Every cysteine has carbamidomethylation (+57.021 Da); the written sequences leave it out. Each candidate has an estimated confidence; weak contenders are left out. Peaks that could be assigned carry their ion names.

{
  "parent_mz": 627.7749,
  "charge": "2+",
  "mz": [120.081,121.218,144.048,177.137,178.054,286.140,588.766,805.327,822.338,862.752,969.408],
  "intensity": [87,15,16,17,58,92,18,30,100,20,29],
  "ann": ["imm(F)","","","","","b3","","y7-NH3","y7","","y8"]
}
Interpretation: GDLFGM[+15.9949]KNQND (60%)
Precursor neutral mass: 1253.535 Da

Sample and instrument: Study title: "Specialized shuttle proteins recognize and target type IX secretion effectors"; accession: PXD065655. Derived from Flavobacterium johnsoniae. The sample: strain: CJ1827 (streptomycin-resistant derivative of ATCC 17061); material: cell lysate; medium: Casitone Yeast Extract (CYE); extract: anti-GFP co-immunoprecipitation after DSSO cross-linking. Peptides were generated by digestion with trypsin. Instrument used: Q Exactive Plus. Charge deconvolution was applied to those fragments whose charge was readable.